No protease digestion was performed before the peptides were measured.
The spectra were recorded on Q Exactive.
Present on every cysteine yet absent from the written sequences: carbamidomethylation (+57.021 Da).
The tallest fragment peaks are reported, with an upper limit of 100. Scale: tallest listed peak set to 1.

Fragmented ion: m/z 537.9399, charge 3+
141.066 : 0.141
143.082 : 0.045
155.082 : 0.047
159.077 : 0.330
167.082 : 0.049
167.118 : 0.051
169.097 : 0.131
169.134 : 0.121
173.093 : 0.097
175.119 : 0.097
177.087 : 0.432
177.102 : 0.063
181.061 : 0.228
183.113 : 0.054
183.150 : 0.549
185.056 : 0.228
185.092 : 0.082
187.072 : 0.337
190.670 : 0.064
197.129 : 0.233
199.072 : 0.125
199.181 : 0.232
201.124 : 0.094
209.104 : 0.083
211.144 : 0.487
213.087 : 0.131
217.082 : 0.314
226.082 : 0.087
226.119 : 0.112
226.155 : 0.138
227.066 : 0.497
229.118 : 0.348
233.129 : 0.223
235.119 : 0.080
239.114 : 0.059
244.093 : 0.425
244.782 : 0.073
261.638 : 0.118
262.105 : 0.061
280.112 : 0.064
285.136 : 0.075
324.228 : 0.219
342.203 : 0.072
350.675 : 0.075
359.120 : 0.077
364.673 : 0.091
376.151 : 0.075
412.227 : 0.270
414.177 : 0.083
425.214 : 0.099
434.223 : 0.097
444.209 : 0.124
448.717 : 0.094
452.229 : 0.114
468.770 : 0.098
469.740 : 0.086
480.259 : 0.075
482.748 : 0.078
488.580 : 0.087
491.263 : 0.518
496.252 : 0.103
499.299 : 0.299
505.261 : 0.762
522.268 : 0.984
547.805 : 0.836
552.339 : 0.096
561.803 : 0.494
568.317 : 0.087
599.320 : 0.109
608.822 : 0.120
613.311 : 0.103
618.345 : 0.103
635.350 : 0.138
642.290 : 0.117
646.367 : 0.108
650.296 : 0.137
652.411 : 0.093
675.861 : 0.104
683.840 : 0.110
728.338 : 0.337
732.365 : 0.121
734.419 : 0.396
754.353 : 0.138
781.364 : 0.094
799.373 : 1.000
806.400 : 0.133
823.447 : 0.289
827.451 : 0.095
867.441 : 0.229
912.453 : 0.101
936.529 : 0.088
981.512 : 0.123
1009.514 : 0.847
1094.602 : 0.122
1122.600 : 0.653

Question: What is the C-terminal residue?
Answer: N = asparagine.

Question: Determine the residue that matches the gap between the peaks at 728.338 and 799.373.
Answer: Taking the difference yields 71.035, in agreement with alanine (A), residue mass 71.037.

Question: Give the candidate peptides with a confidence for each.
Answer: ADKEFHAPLIIDEN
Estimated confidence: high, 99%
Close rivals: nothing close

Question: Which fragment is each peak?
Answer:
159.077  a(2)
187.072  b(2)
244.093  y(2)-H2O
262.105  y(2)
324.228  internal PLI
342.203  internal IID
359.120  y(3)-H2O
364.673  b(6)++
414.177  internal EFH
444.209  b(4)
448.717  b(8)++
496.252  b(9)-H2O++
505.261  b(9)++
552.339  internal PLIID
561.803  b(10)++
618.345  b(11)++
675.861  b(12)++
728.338  b(6)
781.364  b(7)-H2O
799.373  b(7)
867.441  y(8)-NH3
981.512  a(9)
1009.514  b(9)
1094.602  a(10)
1122.600  b(10)

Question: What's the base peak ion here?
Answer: The signal at m/z 799.373 corresponds to b(7), namely the first 7 residues (ADKEFHA), charge 1+.